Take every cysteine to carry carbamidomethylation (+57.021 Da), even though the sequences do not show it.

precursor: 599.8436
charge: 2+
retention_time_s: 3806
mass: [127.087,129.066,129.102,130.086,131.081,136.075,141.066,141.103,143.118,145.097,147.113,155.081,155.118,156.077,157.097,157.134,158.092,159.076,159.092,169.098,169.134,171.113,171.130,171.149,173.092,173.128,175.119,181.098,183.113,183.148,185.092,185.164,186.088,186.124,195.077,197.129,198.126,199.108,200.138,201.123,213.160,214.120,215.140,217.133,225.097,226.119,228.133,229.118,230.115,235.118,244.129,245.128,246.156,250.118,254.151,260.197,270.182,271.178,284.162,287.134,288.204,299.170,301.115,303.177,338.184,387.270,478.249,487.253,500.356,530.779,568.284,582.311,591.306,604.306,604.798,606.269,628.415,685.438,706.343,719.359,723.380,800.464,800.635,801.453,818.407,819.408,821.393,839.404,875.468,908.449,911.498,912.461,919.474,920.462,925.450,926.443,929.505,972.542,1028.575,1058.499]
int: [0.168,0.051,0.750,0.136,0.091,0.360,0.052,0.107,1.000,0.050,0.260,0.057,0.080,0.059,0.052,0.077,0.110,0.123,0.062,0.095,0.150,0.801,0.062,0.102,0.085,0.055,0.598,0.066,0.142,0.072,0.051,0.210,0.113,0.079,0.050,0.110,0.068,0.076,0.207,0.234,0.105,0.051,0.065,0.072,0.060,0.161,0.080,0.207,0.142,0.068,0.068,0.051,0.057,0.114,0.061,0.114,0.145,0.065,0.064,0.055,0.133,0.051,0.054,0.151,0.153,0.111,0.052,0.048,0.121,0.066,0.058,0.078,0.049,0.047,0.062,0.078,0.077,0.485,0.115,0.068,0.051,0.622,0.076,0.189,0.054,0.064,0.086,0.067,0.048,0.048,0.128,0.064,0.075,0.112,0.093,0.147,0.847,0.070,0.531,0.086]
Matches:
1) AVVEDGQIVIR, probability 99%
PTMs: none
Chemical formula: C52H91N15O17
Theoretical neutral mass: 1197.6717 Da
Precursor error: +0.8 ppm
Matched intensity: 46%
Cleavages seen: 9 of 10
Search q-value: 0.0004
Protein match: Dihydrolipoyllysine-residue succinyltransferase component of 2-oxoglutarate dehydrogenase complex (sucB, Q1LLP8)
Species: Cupriavidus metallidurans
Ions assigned: 143.118 a2 | 929.505 y8 | 171.113 b2 | 800.464 y7 | 175.119 y1 | 1028.575 y9 | 685.438 y6 | 201.123 internal-VE-CO | 185.164 internal-IV-CO | 229.118 internal-VE | 270.182 b3 | 288.204 y2 | 500.356 y4 | 186.088 internal-GQ | 387.270 y3 | 158.092 y1-NH3 | 213.160 internal-IV | 628.415 y5 | 271.178 y2-NH3 | 301.115 internal-DGQ | 299.170 internal-GQI

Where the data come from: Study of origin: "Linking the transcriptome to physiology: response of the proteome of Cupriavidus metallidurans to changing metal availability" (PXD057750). The sample was sourced from Cupriavidus metallidurans CH34. For digestion, trypsin was used. Fragmentation was carried out by HCD, with Orbitrap Exploris 480 as the instrument.